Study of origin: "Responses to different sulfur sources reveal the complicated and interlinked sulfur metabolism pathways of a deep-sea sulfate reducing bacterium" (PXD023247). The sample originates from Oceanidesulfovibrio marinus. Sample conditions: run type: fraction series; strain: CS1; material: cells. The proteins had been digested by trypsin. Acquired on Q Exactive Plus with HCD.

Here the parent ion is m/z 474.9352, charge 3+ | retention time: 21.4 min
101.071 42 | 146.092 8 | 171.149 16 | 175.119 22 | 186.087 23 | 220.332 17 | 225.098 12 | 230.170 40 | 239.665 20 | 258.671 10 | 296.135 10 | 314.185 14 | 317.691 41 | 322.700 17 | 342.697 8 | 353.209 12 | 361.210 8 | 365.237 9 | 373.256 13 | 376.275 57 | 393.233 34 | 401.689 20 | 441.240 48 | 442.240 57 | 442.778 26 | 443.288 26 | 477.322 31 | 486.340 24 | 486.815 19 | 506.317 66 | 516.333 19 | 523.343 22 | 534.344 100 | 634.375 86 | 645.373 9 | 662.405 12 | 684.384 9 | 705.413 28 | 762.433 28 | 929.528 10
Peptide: VVSHAPC(cam)SVLVVR
Confidence in the match: 75%
Alternative assignments: something else, probability 25%
Observed mass: 1421.784 Da
Identified fragments:
175.119	y1
373.256	y3
486.340	y4
929.528	y8
171.149	a2